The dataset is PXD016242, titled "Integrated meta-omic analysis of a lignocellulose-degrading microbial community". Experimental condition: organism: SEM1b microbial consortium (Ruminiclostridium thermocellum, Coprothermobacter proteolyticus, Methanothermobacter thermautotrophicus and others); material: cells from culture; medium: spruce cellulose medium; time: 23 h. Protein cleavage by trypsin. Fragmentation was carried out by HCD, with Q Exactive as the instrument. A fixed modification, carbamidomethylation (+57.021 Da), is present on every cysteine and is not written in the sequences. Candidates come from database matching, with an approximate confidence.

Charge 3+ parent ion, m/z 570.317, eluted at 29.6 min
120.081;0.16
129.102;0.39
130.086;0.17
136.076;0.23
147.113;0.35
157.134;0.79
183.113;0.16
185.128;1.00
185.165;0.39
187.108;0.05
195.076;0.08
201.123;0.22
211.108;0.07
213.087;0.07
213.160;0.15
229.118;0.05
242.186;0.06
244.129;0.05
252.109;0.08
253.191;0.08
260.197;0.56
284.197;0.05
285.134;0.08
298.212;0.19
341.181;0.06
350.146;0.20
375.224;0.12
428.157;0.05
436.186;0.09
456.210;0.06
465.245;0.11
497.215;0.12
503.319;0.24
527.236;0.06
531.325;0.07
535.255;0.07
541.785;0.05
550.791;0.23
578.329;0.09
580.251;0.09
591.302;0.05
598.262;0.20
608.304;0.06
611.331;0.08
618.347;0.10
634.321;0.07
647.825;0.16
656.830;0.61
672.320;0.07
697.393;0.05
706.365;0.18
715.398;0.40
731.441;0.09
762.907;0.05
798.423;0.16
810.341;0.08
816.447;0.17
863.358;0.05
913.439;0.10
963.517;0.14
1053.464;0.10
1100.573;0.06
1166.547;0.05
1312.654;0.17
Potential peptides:
1) IAIVPDHFTPN(+0.98)KDIK [about even]
2) IALVPDHFTPN(+0.98)KDIK [about even]
The I/L forms fit the peaks equally well.
Observed mass: 1707.929 Da
What each peak is (top candidate): {"185.128": "b2", "157.134": "a2", "656.830": "y11(2+)", "260.197": "y2", "715.398": "y6", "185.165": "int(IV-CO)", "129.102": "y1-H2O", "147.113": "y1", "503.319": "y4", "550.791": "y9(2+)", "201.123": "int(DI-CO)", "598.262": "int(PDHFT)", "350.146": "int(PDH)", "298.212": "b3", "706.365": "y12(2+)", "816.447": "y7", "130.086": "y1-NH3", "1312.654": "y11", "647.825": "y11-H2O(2+)", "120.081": "Imm-F", "798.423": "y14(2+)", "213.160": "int(IV)", "963.517": "y8", "497.215": "int(PDHF)", "375.224": "y3", "618.347": "y5", "285.134": "int(HF)", "213.087": "int(PD)", "341.181": "int(PN(+0.98)K)", "608.304": "y10(2+)", "456.210": "int(PN(+0.98)KD)", "242.186": "y2-H2O", "1100.573": "y9", "229.118": "int(DI)", "697.393": "y6-H2O", "284.197": "int(AIV)", "244.129": "int(N(+0.98)K)", "541.785": "y9-H2O(2+)", "762.907": "y13(2+)"}